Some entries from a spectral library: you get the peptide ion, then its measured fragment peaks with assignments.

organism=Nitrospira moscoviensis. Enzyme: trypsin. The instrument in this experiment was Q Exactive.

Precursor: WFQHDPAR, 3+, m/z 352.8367
{86.097, 100.0}
{170.059, 90.8}
{84.081, 84.6}
{343.207, 77.8} [y3]
{110.071, 56.5} [immonium H]
{129.102, 55.5}
{159.091, 46.5} [immonium W]
{120.080, 44.8} [immonium F]
{175.118, 33.4} [y1]
{132.080, 27.8}
{225.097, 19.9}
{284.137, 19.7}
{430.242, 18.8}
{324.802, 17.5}
{147.112, 17.5}
{253.092, 14.8}
{130.065, 14.5}
{298.148, 14.1} [y5 2+]
{130.086, 13.1}
{256.142, 12.5}
{165.102, 12.4}
{180.102, 12.3}
{371.204, 12.1}
{458.234, 11.1} [y4]
{104.053, 9.9}
{333.191, 9.8}
{595.291, 9.8} [y5]
{249.097, 9.6}
{390.165, 9.5}
{577.308, 9.4}
{476.258, 8.2}
{284.170, 8.0}
{231.149, 7.3}
{555.321, 7.0}
{261.126, 6.8}
{91.054, 6.7}
{484.286, 6.7}
{326.181, 6.4} [y3-NH3]
{278.888, 6.4}
{344.694, 6.3}
{238.130, 6.1}
{197.128, 6.0}
{277.629, 6.0}
{364.122, 5.8}
{172.107, 5.6} [y3 2+]
{246.155, 5.5} [y2]
{112.087, 5.5} [immonium R-NH3]
{314.874, 5.5}
{407.262, 5.2}
{156.076, 5.2}
{84.045, 5.2} [immonium Q-NH3]
{217.133, 5.0}
{101.071, 4.9} [immonium Q]
{221.102, 4.9}
{289.133, 4.7}
{277.085, 4.5}
{74.061, 4.4}
{266.160, 4.1}
{267.968, 4.1}
{279.196, 4.0}
{257.643, 4.0}
{169.096, 3.9}
{158.091, 3.9} [y1-NH3]
{243.108, 3.8}
Estimated confidence: near certain, 99%

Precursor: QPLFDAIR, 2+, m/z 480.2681
{86.097, 100.0} [immonium L/I]
{72.081, 35.9}
{70.066, 25.0} [immonium P]
{120.080, 24.2} [immonium F]
{175.118, 20.8} [y1]
{84.081, 19.9}
{201.122, 18.1}
{136.075, 12.8}
{173.128, 12.4}
{659.380, 11.8}
{129.102, 11.8}
{845.472, 9.6}
{558.335, 9.0}
{758.446, 7.8}
{208.107, 7.5} [b2-H2O]
{359.239, 7.4} [y3]
{101.071, 5.7} [a1]
{110.071, 5.6}
{147.113, 5.4}
{84.045, 5.4} [immonium Q-NH3]
{229.117, 5.3}
{471.262, 5.1} [p-H2O 2+]
{294.617, 4.9}
{183.112, 4.9}
{474.264, 4.8} [y4]
{288.202, 4.7} [y2]
{143.118, 4.6}
{159.112, 4.5}
{170.059, 4.2}
{130.086, 4.2}
{215.138, 4.0}
{631.351, 3.6}
{734.409, 3.5} [y6]
{294.115, 3.5}
{157.133, 3.3}
{286.150, 3.3}
{158.092, 3.2} [y1-NH3]
{107.050, 3.0}
{130.065, 3.0}
{141.102, 2.9}
{273.119, 2.9}
{116.070, 2.8}
{621.332, 2.8} [y5]
{181.097, 2.8}
{296.113, 2.7}
{223.062, 2.6}
{112.076, 2.5}
{299.060, 2.5}
{92.913, 2.5}
{112.087, 2.5} [immonium R-NH3]
{209.091, 2.4} [b2-NH3]
{183.148, 2.4}
{470.375, 2.3}
{69.070, 2.3}
{601.398, 2.3}
{74.060, 2.3}
{171.112, 2.2}
{117.592, 2.2}
{262.117, 2.1}
{671.362, 2.1}
{142.109, 2.1}
{102.055, 2.0}
{187.144, 2.0}
{729.459, 2.0}
Estimated confidence: near certain, 99%